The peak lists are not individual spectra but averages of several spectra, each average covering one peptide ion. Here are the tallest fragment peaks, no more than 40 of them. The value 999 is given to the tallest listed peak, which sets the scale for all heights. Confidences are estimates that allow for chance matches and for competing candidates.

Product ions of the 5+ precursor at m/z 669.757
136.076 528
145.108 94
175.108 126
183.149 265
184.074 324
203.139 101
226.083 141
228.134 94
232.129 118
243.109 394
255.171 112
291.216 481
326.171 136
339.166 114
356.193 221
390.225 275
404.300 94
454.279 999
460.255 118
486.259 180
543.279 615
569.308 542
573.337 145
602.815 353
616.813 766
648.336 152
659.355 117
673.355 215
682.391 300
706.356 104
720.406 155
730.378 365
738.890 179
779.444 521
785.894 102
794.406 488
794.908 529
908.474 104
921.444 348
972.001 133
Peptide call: (itraq4)-SVELFHNNFINQINQLLYSFPLDYK(itraq4) - very high, 99%
Formula: C152[13C]6H234N36[15N]2O42
Monoisotopic mass: 3343.7485 Da
Residues the ladder does not order: S1-E3, H6-N7, I13-Q15, L16-F20
Identified fragments: y1 +K(itraq4) at 291.216, y2 +Y at 454.279, y3 +D at 569.308, y4 +L at 682.391, y5 +P at 779.444, y5(2+) at 390.225, b3 +(itraq4)-SVE at 460.255, b4 +L at 573.337, b5 +F at 720.406, b7(2+) +HN at 486.259, b8(2+) +N at 543.279, b9(2+) +F at 616.813, b10(2+) +I at 673.355, b11(2+) +N at 730.378, b12(2+) +Q at 794.406, b15(2+) +INQ at 972.001, b12-17(2+) at 785.894, internal IN at 228.134, internal NQ at 243.109, internal PLD at 326.171, internal INQ at 356.193, imm. Y at 136.076, tag ion at 145.108, b12(2+) M+1 at 794.908

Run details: Taxonomy: Plasmodium falciparum. Dissociation method: HCD.